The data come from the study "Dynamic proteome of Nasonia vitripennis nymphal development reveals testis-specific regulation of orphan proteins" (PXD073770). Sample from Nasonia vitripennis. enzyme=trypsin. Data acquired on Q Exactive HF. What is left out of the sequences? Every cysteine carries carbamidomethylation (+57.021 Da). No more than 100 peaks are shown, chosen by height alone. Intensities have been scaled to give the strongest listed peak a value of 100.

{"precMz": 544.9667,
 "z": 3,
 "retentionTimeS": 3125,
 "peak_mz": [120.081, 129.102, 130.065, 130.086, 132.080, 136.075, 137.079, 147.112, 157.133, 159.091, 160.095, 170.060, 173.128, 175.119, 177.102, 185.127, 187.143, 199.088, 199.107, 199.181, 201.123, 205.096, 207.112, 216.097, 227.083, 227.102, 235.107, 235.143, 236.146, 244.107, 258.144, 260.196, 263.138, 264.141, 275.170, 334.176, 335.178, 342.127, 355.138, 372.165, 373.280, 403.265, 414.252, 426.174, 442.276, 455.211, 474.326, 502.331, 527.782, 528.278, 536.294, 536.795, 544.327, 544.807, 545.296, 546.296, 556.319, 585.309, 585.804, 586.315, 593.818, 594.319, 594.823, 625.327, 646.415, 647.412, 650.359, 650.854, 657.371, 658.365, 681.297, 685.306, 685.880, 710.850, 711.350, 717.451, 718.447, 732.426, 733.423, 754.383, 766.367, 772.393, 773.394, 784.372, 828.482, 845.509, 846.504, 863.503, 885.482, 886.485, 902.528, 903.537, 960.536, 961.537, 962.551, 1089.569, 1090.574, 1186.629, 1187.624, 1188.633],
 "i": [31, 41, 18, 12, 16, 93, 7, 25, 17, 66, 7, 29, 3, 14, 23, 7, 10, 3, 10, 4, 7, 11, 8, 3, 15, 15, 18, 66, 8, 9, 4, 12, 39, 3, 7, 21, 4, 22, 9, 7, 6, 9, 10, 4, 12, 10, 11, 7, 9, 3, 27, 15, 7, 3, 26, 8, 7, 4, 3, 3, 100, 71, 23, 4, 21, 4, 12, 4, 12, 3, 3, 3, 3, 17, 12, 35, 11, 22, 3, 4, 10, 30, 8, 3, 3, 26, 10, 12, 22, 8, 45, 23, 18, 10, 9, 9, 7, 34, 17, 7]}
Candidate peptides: {"VYALPEDITEVKQK": "99%"}
Molecular formula: C74H121N17O24 | Calculated mass: 1631.8770 Da | Matched intensity: 55% | Bond coverage: 11 of 13 | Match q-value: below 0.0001 | Protein: Plastin-2 (A0A7M7H9A6) | Protein's organism: Nasonia vitripennis | Observed mass: 1631.878 Da
Annotation:
129.102  y1-H2O
130.086  y1-NH3
136.075  imm. Y
137.079  imm. Y 13C
147.112  y1
157.133  internal AL-CO
185.127  internal AL
199.107  internal PE-CO
207.112  internal YA-CO
227.102  internal PE
235.107  internal YA
235.143  a2
236.146  a2 13C
258.144  y2-NH3
263.138  b2
264.141  b2 13C
275.170  y2
334.176  b3
335.178  b3 13C
342.127  internal PED
403.265  y3
414.252  y7-H2O²⁺
455.211  internal LPED
502.331  y4
536.294  y9-H2O²⁺
536.795  y9-H2O²⁺ 13C
585.309  y10-NH3²⁺
593.818  y10²⁺
594.319  y10²⁺ 13C
594.823  y10²⁺ 13C2
650.359  y11²⁺
650.854  y11²⁺ 13C
685.306  internal PEDITE
685.880  y12²⁺
732.426  y6
733.423  y6 13C
828.482  y7-NH3
845.509  y7
960.536  y8
961.537  y8 13C
1089.569  y9
1090.574  y9 13C
1186.629  y10
1187.624  y10 13C
1188.633  y10 13C2